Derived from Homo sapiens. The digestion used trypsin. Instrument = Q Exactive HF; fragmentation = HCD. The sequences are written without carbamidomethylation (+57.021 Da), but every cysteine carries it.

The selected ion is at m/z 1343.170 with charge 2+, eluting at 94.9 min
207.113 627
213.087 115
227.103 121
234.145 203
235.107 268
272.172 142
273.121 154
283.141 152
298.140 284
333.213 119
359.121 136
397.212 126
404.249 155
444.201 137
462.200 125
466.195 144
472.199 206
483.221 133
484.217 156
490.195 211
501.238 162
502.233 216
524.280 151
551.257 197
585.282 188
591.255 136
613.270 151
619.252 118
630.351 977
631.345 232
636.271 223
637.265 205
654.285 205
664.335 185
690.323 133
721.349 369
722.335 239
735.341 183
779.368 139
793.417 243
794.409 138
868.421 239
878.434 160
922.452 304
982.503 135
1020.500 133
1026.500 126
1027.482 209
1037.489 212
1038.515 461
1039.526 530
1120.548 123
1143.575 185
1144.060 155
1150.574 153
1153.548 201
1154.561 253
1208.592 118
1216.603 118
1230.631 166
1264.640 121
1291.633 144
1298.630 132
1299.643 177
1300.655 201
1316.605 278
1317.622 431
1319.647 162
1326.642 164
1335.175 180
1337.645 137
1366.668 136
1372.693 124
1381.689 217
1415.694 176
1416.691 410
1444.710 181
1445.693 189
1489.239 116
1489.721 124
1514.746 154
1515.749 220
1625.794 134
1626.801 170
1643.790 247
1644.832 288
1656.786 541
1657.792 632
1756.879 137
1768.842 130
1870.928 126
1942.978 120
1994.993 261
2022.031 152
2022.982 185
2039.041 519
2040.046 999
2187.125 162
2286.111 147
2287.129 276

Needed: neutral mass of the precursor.
First m/z − 1.00728, then × 2: 2684.325 Da.

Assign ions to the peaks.
234.145: y2 +SK | 664.335: y6 | 721.349: y7 +G | 868.421: y8 +F | 1038.515: y10 +GL | 1153.548: y11 +D | 1316.605: y12 +Y | 1415.694: y13 +V | 1514.746: y14 +V | 878.434: y16^2+ +IQ | 2286.111: y21 | 1143.575: y21^2+ | 501.238: b5 | 2022.031: b19 | 1020.500: y10-H2O | 1625.794: y15-NH3 | 483.221: b5-H2O | 1026.500: b10-NH3 | 1154.561: b11-NH3 | 1515.749: b14-NH3 | 1039.526: y10 iso1 | 1626.801: y15-NH3 iso1 | 2287.129: y21 iso1

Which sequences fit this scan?
QAAETFPANIQVVYDGLFGTNTNSK
Chance of being right: 98%

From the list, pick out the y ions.
y2, y6, y7, y8, y10, y11, y12, y13, y14, y16 and y21.

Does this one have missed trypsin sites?
None.

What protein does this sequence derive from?
Proteasome adapter and scaffold protein ECM29 (ECPAS, Q5VYK3), residues 346 to 370.